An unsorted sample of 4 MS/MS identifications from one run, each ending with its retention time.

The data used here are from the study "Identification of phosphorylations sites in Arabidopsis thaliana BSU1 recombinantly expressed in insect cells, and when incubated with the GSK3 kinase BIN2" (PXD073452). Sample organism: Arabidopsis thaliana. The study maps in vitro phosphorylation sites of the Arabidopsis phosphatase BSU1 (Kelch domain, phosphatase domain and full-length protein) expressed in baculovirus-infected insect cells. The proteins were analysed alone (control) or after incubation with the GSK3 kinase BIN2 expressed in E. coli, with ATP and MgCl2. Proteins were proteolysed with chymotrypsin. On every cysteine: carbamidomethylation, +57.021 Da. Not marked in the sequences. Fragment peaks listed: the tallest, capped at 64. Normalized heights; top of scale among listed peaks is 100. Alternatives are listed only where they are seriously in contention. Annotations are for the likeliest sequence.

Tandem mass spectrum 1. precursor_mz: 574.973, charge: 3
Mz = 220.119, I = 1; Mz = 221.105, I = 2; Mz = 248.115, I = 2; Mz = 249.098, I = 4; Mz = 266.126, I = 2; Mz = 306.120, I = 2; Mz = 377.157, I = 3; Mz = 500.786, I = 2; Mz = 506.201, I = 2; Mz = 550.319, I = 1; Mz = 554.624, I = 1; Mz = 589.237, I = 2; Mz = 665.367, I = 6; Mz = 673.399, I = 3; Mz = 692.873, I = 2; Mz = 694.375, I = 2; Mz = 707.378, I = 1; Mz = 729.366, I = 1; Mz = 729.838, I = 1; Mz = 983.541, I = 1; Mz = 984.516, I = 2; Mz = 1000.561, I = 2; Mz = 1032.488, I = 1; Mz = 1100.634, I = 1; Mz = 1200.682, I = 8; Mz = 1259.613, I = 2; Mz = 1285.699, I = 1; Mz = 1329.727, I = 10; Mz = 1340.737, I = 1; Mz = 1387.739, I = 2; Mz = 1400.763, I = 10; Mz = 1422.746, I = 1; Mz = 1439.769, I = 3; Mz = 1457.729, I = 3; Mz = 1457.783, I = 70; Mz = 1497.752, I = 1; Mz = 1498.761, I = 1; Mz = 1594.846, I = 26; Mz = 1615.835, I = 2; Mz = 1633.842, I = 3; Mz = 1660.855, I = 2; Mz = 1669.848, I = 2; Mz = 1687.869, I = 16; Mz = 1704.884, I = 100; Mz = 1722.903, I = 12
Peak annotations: 1457.783 is y_15, 1594.846 is y_16, 1722.903 is precursor, 1400.763 is y_14, 1329.727 is y_13, 1200.682 is y_12, 665.367 is y_13++, 249.098 is b_2-NH3, 1439.769 is y_15-H2O, 673.399 is y_7, 1633.842 is b_16, 377.157 is b_4-NH3, 500.786 is y_10++, 506.201 is b_5-NH3, 1000.561 is y_10, 306.120 is b_3-NH3, 248.115 is b_2-H2O, 1259.613 is b_13-H2O, 1615.835 is b_16-H2O, 266.126 is b_2, 983.541 is y_10-NH3, 550.319 is y_11++, 1032.488 is b_10-H2O
Candidate sequences:
- QHGAETVGNRGGLVRTA (0.99)
RT: 23.7 min

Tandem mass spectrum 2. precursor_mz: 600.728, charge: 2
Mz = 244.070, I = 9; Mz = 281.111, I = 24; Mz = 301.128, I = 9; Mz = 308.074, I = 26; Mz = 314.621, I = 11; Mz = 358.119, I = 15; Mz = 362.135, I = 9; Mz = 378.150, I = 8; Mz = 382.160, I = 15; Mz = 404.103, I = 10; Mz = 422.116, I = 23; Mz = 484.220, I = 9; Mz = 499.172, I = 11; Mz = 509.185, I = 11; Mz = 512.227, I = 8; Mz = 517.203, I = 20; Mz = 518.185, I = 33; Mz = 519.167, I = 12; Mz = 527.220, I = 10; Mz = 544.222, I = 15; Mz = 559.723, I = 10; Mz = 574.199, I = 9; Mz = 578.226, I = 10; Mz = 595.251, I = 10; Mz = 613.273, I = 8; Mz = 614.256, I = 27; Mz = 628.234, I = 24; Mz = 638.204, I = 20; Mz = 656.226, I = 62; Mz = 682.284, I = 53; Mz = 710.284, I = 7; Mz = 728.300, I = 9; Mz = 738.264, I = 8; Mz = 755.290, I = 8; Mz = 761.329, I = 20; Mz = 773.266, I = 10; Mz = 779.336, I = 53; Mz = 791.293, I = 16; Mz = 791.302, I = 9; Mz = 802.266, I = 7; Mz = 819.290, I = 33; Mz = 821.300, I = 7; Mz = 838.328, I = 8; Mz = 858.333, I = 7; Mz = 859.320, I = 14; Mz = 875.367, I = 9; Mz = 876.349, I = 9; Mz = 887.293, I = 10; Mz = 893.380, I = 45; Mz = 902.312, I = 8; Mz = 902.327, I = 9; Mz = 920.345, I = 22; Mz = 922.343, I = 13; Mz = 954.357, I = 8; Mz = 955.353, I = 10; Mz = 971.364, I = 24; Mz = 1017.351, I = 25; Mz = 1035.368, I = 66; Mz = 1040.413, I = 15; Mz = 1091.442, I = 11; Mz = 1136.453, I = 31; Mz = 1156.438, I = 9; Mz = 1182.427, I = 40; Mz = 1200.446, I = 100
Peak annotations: 1200.446 is precursor, 1035.368 is b_8, 656.226 is b_5, 682.284 is y_5, 779.336 is y_6, 893.380 is y_7, 819.290 is b_6, 518.185 is b_8++, 614.256 is PHYTD internal, 308.074 is b_2, 1017.351 is b_8-H2O, 628.234 is a_5, 281.111 is y_2, 971.364 is b_8-CH4SO, 422.116 is b_3, 920.345 is b_7, 517.203 is HYTD internal, 761.329 is y_6-H2O, 791.293 is a_6, 358.119 is b_3-CH4SO, 1040.413 is y_8, 382.160 is y_3, 519.167 is b_4, 509.185 is b_8-H2O++, 404.103 is b_3-H2O, 527.220 is y_4-H2O, 876.349 is y_7-NH3, 902.327 is b_7-H2O, 875.367 is y_7-H2O, 301.128 is HY internal, 755.290 is b_6-CH4SO, 512.227 is NPHY internal, 802.266 is b_6-NH3
Candidate sequences:
- CM[+15.9949]NPHYTDF (0.99)
RT: 30.7 min

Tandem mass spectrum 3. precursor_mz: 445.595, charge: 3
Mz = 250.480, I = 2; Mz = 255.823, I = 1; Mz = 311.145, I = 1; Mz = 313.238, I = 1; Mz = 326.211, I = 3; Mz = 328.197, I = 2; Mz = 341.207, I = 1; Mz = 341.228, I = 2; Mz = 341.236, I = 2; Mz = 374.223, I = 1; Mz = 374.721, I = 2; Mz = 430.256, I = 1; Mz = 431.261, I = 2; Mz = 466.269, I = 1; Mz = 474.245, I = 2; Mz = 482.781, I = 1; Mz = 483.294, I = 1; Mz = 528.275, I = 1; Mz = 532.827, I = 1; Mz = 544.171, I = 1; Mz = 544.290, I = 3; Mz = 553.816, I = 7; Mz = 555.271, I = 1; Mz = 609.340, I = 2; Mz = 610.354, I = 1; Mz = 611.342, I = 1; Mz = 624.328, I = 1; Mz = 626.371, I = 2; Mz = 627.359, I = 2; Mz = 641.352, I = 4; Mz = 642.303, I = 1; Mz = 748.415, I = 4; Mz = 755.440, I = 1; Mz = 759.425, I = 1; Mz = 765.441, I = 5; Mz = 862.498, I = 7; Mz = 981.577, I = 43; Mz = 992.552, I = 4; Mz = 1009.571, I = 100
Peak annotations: 1009.571 is b_9, 981.577 is a_9, 553.816 is b_10++, 862.498 is b_8, 765.441 is b_7, 748.415 is b_7-NH3, 992.552 is b_9-NH3, 326.211 is y_3, 341.228 is b_3, 609.340 is b_6, 374.721 is b_7-NH3++, 313.238 is a_3, 374.223 is b_7-H2O++
Candidate sequences:
- ARLPNGRPFPPL (0.99)
RT: 39.6 min

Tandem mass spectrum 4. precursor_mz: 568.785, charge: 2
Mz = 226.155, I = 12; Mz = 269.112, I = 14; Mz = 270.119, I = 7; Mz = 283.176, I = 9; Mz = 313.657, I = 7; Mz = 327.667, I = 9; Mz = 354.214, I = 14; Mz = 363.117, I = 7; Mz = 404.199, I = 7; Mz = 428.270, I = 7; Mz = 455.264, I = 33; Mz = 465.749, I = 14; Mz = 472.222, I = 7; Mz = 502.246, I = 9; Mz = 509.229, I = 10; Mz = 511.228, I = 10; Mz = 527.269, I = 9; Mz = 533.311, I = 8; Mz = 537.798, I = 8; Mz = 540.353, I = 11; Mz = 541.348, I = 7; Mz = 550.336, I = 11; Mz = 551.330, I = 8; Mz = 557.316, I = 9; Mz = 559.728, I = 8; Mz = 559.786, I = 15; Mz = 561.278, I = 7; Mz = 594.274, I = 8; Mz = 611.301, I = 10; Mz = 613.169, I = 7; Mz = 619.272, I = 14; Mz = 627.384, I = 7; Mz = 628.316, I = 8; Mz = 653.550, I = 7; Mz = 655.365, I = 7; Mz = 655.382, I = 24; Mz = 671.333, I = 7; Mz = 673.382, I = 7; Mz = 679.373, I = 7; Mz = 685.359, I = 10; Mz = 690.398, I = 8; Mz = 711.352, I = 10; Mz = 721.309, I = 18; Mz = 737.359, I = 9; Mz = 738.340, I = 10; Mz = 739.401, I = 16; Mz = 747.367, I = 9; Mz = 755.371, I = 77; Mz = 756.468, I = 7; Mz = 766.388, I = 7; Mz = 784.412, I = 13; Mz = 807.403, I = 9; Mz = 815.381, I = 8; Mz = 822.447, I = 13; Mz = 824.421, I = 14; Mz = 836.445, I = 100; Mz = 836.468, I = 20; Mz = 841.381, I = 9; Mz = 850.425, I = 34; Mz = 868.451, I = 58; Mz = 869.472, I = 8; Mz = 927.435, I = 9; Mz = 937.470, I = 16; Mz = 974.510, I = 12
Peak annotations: 836.445 is y_7, 755.371 is b_7, 868.451 is b_8, 850.425 is b_8-H2O, 455.264 is PKQT internal, 937.470 is b_9-H2O, 739.401 is y_6, 559.786 is precursor-H2O++, 269.112 is y_2, 354.214 is PKQ internal, 226.155 is PK internal, 509.229 is b_5-NH3, 738.340 is b_7-NH3, 611.301 is y_5, 737.359 is b_7-H2O, 327.667 is b_6++, 594.274 is y_5-NH3
Candidate sequences:
- NGEPKQTISY (0.99)
RT: 27.4 min